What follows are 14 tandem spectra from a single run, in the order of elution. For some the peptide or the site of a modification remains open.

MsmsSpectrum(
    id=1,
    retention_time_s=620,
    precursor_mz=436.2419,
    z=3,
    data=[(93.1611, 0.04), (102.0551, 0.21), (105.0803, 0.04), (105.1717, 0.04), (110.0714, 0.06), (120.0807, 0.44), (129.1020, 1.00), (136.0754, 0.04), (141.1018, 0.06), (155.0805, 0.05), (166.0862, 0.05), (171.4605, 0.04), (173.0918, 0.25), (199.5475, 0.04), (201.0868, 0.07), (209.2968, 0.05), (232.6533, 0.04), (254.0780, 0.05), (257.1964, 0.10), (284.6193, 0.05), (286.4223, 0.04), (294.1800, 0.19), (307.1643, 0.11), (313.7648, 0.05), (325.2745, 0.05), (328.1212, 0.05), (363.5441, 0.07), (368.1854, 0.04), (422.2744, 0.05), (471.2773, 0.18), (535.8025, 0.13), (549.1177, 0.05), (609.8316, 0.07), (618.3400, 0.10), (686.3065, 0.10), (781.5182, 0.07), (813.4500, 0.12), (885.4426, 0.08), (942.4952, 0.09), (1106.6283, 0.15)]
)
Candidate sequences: {"AEERAEAKKKF": 0.95}
Calculated monoisotopic mass: 1305.7041 Da
Backbone bonds with an ion: 6 of 10
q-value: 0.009
Species: Homo sapiens
Order not shown by the fragments: E3-E6, A7-K8
Explained peaks: y1 = 166.0862, y2 = 294.1800, y3 = 422.2744, y9 = 1106.6283, y10++ = 618.3400, b2 = 201.0868, b6 = 686.3065, b8 = 885.4426, y10-NH3++ = 609.8316, a2 = 173.0918, immonium E = 102.0551, immonium F = 120.0807

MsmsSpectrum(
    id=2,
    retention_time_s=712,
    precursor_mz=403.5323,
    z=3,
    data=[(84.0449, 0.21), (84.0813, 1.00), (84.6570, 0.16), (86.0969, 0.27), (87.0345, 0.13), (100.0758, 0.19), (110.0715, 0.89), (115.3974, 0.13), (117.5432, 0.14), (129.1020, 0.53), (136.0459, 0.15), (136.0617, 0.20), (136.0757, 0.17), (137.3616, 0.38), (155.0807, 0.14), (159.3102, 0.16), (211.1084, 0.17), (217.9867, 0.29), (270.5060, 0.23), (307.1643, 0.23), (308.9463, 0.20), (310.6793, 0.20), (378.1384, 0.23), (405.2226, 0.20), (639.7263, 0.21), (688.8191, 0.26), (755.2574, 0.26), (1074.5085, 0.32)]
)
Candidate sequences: unidentified

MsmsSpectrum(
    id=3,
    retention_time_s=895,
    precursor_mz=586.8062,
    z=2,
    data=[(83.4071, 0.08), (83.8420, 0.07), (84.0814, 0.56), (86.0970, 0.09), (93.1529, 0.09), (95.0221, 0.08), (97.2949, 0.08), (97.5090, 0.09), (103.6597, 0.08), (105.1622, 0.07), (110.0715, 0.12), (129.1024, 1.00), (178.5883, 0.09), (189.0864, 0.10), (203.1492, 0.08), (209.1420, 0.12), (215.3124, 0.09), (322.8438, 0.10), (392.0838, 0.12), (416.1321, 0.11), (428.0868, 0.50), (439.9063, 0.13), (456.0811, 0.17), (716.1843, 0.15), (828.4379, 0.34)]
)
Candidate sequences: no confident match

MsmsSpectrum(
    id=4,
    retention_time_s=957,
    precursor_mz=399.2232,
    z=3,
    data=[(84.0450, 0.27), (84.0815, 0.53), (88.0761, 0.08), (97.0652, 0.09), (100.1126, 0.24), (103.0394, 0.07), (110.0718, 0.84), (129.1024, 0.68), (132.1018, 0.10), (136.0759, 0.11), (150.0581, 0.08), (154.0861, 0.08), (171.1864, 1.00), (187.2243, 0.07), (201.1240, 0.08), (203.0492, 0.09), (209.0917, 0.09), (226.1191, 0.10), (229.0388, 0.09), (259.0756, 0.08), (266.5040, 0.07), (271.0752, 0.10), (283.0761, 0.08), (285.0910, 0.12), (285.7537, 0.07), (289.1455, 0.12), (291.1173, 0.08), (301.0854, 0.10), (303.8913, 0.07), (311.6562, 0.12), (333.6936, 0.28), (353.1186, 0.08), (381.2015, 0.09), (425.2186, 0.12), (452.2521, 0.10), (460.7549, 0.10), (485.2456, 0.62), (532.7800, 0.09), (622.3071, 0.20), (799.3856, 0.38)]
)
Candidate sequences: {"REAQHINKSL": 0.85, "other": 0.15}
Calculated monoisotopic mass: 1194.6469 Da
Backbone bonds with an ion: 4 of 9
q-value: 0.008
Species: Homo sapiens
Order not shown by the fragments: R1-Q4, I6-N7, K8-S9
Explained peaks: y1 = 132.1018, b4 = 485.2456, b5 = 622.3071, b5++ = 311.6562, b7++ = 425.2186, b9++ = 532.7800, y2-H2O = 201.1240, immonium E-H2O = 84.0450, immonium K-NH3 = 84.0815, immonium H = 110.0718

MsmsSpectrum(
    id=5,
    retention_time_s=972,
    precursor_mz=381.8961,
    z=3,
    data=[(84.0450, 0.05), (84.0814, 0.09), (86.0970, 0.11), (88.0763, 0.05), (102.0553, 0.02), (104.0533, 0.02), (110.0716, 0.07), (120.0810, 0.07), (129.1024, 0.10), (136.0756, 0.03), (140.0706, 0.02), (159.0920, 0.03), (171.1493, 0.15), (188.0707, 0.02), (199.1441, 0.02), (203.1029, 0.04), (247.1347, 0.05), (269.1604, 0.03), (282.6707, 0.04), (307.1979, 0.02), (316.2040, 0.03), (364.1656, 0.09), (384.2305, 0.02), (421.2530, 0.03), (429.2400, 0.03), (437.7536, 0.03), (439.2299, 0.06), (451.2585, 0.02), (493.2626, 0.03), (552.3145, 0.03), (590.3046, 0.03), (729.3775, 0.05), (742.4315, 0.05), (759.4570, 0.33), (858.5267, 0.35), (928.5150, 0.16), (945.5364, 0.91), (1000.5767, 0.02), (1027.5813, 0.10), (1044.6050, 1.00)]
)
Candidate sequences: {"VVAKRTRQW": 0.95}
Calculated monoisotopic mass: 1142.6673 Da
Backbone bonds with an ion: 4 of 8
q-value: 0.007
Species: Homo sapiens
Order not shown by the fragments: K4-R5, T6-W9
Explained peaks: y4 = 590.3046, y6++ = 437.7536, y7 = 945.5364, y8 = 1044.6050, b2 = 199.1441, y5-NH3 = 729.3775, y6-NH3++ = 429.2400, y7-NH3 = 928.5150, y8-NH3 = 1027.5813, a2 = 171.1493, immonium Q-NH3 = 84.0450, immonium K-NH3 = 84.0814, immonium W = 159.0920

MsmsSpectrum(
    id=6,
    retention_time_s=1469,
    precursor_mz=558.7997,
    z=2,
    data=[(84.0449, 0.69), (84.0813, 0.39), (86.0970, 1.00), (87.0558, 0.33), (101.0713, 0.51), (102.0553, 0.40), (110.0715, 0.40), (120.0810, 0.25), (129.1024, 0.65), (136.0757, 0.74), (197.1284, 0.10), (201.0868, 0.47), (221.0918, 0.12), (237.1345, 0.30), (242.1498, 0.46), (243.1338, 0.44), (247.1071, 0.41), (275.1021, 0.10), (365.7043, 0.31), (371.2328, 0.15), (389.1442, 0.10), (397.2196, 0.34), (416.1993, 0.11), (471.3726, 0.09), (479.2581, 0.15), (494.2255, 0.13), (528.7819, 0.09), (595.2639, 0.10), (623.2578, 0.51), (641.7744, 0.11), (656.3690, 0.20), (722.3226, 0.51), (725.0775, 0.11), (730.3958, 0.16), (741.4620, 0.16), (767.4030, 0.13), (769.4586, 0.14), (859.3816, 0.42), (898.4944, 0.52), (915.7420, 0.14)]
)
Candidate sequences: {"KEELRLEEA": 0.75, "other": 0.25}
Explained peaks: y6 = 730.3958, y6++ = 365.7043, b5 = 656.3690, b6 = 769.4586, b7 = 898.4944, y2-H2O = 201.0868, a6 = 741.4620, immonium E-H2O = 84.0449, immonium K-NH3 = 84.0813, immonium L/I = 86.0970, immonium E = 102.0553

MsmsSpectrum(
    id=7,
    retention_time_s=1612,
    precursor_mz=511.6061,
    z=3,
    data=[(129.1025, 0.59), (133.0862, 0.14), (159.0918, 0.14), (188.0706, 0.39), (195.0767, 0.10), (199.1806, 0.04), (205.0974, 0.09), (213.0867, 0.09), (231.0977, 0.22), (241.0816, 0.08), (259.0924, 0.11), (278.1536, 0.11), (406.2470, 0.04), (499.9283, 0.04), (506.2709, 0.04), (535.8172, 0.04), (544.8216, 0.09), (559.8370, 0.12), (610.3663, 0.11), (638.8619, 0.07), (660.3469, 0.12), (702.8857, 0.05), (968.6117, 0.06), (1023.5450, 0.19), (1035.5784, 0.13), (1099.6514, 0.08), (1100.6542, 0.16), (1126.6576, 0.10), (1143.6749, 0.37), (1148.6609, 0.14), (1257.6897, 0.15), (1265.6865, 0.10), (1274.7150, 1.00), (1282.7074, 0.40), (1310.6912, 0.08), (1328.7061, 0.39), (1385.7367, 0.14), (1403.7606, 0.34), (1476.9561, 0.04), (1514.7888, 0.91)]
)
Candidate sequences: {"EEMARKKERGLW": 0.90}
Calculated monoisotopic mass: 1531.7929 Da
Backbone bonds with an ion: 5 of 11
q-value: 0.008
Species: Homo sapiens
Order not shown by the fragments: A4-K7, E8-L11
Explained peaks: y1 = 205.0974, y5 = 660.3469, y9 = 1143.6749, y10 = 1274.7150, y11 = 1403.7606, b2 = 259.0924, b11 = 1328.7061, y9-NH3 = 1126.6576, y10-NH3 = 1257.6897, y11-H2O = 1385.7367, b2-H2O = 241.0816, b11-H2O = 1310.6912, a2 = 231.0977, immonium W = 159.0918

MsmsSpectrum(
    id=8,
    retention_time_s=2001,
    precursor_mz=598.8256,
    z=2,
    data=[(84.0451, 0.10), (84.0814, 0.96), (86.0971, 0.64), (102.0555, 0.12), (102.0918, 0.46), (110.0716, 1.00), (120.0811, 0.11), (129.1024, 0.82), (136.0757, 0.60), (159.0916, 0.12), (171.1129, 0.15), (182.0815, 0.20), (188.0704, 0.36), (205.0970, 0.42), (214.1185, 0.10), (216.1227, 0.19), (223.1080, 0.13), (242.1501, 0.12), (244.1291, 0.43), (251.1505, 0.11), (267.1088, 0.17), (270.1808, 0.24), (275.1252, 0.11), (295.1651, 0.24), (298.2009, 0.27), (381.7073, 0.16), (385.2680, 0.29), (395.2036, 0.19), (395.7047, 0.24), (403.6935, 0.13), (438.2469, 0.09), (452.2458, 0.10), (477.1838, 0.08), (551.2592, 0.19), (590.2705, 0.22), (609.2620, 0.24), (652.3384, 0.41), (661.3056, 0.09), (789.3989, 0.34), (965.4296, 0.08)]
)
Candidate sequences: {"KALSDHHIYL": 0.25, "other": 0.75}
Explained peaks: y2 = 295.1651, b6 = 652.3384, b7 = 789.3989, b7++ = 395.2036, internal-SDHH = 477.1838, immonium K-NH3 = 84.0814, immonium L/I = 86.0971, immonium H = 110.0716, immonium Y = 136.0757

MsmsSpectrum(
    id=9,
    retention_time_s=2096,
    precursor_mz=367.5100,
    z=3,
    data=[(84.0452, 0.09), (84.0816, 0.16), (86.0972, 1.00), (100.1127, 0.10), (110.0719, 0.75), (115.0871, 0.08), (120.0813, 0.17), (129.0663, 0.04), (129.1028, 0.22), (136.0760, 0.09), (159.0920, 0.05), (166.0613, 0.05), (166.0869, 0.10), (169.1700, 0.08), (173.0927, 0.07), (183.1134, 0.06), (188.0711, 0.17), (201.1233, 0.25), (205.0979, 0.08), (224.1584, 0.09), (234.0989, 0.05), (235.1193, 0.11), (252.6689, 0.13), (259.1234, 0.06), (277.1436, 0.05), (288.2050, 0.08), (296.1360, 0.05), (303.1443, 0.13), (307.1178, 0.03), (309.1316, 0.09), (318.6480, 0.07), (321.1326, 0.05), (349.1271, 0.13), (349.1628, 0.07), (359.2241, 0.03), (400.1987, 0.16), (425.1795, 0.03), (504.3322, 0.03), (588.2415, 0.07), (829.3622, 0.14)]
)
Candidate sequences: {"IGTHEYPHF": 0.80, "other": 0.20}
Explained peaks: y1 = 166.0869, y2 = 303.1443, y3 = 400.1987, y6 = 829.3622, internal-PH = 235.1193, internal-GTH = 296.1360, internal-GTHE = 425.1795, immonium E-H2O = 84.0452, immonium L/I = 86.0972, immonium H = 110.0719, immonium F = 120.0813, immonium Y = 136.0760

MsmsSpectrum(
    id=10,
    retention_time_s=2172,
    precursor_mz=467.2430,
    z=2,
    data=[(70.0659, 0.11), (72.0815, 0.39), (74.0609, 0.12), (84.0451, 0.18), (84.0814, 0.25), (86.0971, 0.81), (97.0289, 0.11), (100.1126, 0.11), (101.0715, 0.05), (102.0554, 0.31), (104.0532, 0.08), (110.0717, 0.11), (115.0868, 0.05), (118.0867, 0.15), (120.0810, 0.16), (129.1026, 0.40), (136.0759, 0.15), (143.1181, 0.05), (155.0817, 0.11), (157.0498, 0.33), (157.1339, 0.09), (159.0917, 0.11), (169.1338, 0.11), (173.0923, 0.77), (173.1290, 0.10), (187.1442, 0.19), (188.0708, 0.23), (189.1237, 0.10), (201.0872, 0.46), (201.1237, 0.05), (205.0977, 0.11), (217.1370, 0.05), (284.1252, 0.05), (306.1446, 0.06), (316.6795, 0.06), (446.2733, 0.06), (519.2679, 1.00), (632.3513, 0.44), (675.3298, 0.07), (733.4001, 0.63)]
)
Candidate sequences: {"AETLGRTW": 0.90}
Calculated monoisotopic mass: 932.4716 Da
Backbone bonds with an ion: 5 of 7
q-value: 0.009
Species: Homo sapiens
Order not shown by the fragments: A1-E2, G5-R6
Explained peaks: y1 = 205.0977, y2 = 306.1446, y4 = 519.2679, y5 = 632.3513, y5++ = 316.6795, y6 = 733.4001, b2 = 201.0872, b3-H2O = 284.1252, a2 = 173.0923, immonium T = 74.0609, immonium E-H2O = 84.0451, immonium L/I = 86.0971, immonium E = 102.0554, immonium W = 159.0917

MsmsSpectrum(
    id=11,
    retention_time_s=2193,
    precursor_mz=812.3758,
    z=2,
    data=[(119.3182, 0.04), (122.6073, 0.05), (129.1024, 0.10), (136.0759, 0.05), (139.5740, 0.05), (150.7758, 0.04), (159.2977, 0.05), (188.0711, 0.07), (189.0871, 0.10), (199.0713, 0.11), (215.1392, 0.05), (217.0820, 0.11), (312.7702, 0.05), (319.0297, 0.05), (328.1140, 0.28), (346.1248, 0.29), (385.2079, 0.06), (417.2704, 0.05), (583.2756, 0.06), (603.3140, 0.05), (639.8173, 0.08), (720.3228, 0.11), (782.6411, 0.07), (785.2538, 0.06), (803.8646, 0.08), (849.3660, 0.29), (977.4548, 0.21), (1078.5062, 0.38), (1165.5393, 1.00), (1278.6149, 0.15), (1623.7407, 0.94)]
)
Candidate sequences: {"DTELSTKEMRNNW": 0.99}
Calculated monoisotopic mass: 1622.7359 Da
Backbone bonds with an ion: 7 of 12
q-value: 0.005
Species: Homo sapiens
Order not shown by the fragments: D1-T2, M9-W13
Explained peaks: y5 = 720.3228, y6 = 849.3660, y7 = 977.4548, y8 = 1078.5062, y9 = 1165.5393, y9++ = 583.2756, y10 = 1278.6149, y10++ = 639.8173, b2 = 217.0820, b3 = 346.1248, b2-H2O = 199.0713, b3-H2O = 328.1140, a2 = 189.0871, precursor-NH3++ = 803.8646, precursor = 1623.7407

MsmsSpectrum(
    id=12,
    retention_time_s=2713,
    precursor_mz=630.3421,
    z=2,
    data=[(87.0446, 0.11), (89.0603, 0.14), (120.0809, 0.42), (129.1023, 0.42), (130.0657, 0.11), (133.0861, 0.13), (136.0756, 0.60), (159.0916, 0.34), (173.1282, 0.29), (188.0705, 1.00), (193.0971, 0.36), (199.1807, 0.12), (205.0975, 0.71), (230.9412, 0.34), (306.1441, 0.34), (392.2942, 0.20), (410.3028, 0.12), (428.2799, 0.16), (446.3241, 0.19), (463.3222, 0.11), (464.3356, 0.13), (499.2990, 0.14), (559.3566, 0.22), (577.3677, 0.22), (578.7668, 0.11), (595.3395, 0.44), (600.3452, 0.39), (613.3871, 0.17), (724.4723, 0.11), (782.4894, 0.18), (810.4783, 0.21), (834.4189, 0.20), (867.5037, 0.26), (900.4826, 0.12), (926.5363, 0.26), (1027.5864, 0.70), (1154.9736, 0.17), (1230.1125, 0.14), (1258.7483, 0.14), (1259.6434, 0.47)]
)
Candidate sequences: {"RTIQTPIGSTW": 0.98}
Calculated monoisotopic mass: 1258.6670 Da
Backbone bonds with an ion: 6 of 10
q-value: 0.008
Order not shown by the fragments: R1-Q4, P6-I7
Explained peaks: y1 = 205.0975, y2 = 306.1441, b4 = 499.2990, b5 = 600.3452, b7 = 810.4783, b8 = 867.5037, a7 = 782.4894, immonium W = 159.0916

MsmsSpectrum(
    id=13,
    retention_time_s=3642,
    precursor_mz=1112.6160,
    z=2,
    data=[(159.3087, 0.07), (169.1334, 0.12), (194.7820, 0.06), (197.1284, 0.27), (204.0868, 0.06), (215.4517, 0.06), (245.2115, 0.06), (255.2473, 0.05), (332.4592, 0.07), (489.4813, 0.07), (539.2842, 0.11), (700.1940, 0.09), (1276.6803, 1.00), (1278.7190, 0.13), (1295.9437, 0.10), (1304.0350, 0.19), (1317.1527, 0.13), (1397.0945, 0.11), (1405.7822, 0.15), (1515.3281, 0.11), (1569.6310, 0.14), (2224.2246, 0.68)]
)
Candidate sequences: no confident match

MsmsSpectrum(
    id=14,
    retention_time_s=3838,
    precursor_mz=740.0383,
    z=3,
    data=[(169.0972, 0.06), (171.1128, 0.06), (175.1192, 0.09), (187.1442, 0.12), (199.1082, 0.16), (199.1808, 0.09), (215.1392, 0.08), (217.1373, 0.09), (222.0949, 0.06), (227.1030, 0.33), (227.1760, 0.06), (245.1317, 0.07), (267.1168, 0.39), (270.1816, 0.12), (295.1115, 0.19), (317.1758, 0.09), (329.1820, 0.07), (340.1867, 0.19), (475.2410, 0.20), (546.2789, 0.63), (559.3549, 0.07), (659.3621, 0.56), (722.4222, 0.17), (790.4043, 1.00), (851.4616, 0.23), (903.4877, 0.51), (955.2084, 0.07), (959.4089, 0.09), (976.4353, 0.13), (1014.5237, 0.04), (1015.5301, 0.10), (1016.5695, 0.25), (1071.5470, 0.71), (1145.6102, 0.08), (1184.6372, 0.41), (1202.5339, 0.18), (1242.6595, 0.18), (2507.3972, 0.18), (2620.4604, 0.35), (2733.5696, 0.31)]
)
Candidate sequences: {"TLNFNAEGEPELLMLANWR": 0.99}
Calculated monoisotopic mass: 2217.0888 Da
Backbone bonds with an ion: 11 of 18
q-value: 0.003
Species: Bos taurus
Order not shown by the fragments: T1-L2, F4-E9, N17-W18
Explained peaks: y1 = 175.1192, y3 = 475.2410, y4 = 546.2789, y5 = 659.3621, y6 = 790.4043, y7 = 903.4877, y8 = 1016.5695, y9 = 1145.6102, y10 = 1242.6595, b2 = 215.1392, b3 = 329.1820, b9 = 976.4353, b11 = 1202.5339, b9-NH3 = 959.4089, a2 = 187.1442, internal-EP-CO = 199.1082, internal-LL-CO = 199.1808, internal-LM-CO = 217.1373, internal-EP = 227.1030, internal-LL = 227.1760, internal-LM = 245.1317, internal-PEL = 340.1867

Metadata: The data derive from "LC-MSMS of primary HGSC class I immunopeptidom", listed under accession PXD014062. Sample source (organism): Homo sapiens. Survey of the MHC class I immunopeptidome of primary high-grade serous ovarian cancer tumors to find tumor-specific antigens, including those from non-exonic and aberrantly expressed sequences. Each tumor was analysed separately, with some tumors injected twice; there are no treatment or control groups. Tumor homogenized in CHAPS lysis buffer; MHC class I peptides immunoprecipitated with W6/32 antibody beads, dried; nano-LC C18 56-min gradient on Q Exactive HF, data-dependent top-20 MS/MS. Sample details: material: ovarian tumor tissue; clinical group: high-grade serous ovarian carcinoma; extract: MHC class I immunoprecipitated peptides (W6/32). Measurement was carried out with no protease digestion. Instrument | Q Exactive HF.